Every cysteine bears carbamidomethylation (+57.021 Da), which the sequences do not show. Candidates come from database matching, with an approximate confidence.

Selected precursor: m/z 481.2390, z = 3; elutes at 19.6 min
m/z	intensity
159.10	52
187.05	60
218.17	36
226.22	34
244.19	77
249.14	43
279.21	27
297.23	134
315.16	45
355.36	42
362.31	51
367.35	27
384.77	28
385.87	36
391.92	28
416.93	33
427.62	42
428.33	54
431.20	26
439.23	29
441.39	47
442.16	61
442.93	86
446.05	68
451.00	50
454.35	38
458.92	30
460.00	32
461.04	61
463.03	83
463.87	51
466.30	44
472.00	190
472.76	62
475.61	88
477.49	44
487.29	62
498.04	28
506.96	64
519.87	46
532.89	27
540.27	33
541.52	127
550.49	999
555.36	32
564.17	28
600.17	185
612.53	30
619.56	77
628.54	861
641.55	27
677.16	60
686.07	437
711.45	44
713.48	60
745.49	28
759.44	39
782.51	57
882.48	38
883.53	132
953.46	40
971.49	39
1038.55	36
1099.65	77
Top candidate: ADGVSETAAREHAK
Probability: 99%
Alternatives: none
Mods: none
Share of listed intensity explained: 61%
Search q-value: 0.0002
Assignments:
- 218.17: y2
- 355.36: y3
- 711.45: y6
- 782.51: y7
- 391.92: y7(2+)
- 883.53: y8
- 506.96: y9(2+)
- 1099.65: y10
- 550.49: y10(2+)
- 600.17: y11(2+)
- 628.54: y12(2+)
- 686.07: y13(2+)
- 187.05: b2
- 244.19: b3
- 466.30: y4-H2O
- 541.52: y10-H2O(2+)
- 226.22: b3-H2O
- 159.10: a2
- 475.61: precursor-H2O(3+)

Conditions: Experimental condition: run type: fraction series; organism: Candidatus Nanohaloarchaeum antarcticus with Halorubrum lacusprofundi (enrichment co-culture); material: cells (whole cell protein extract); extract: SDS-PAGE gel slice, in-gel trypsin digest; fraction: gel slice 52-95 kDa. Digestion was done with trypsin. The instrument in this experiment was Orbitrap Fusion Lumos. Fragments were measured at unit resolution, so match them within 0.5 m/z.